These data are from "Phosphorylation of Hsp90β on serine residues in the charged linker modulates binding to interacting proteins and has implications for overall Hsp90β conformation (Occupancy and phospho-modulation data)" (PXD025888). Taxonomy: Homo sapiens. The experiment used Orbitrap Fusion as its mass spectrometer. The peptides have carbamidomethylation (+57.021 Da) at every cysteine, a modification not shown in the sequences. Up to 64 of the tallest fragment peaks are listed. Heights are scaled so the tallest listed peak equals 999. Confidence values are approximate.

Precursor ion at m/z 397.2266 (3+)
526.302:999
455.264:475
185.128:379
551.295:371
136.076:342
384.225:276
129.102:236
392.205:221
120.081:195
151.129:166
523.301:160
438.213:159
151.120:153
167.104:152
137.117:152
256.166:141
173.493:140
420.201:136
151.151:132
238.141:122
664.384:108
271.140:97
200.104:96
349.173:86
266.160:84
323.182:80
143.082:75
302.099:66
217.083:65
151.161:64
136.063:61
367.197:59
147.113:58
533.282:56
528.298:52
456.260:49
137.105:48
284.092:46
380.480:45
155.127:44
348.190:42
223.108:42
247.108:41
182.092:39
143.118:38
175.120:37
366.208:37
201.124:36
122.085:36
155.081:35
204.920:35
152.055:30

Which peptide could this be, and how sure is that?
K(+8)EGDLIAAQAR(+10) - 99%

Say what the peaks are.
526.302	y5
455.264	y4
185.128	y1
551.295	b5
384.225	y3
523.301	a5
438.213	b4
256.166	y2
420.201	b4-H2O
664.384	b6
271.140	int AAQ
200.104	int AQ
266.160	b2
323.182	b3
143.082	int AA
302.099	int EGD
367.197	y3-NH3
533.282	b5-H2O
456.260	y4 13C
284.092	int EGD-H2O

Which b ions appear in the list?
b2, b3, b4, b5 and b6.

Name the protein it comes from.
Prelamin-A/C (LMNA, P02545), residues 123 to 133.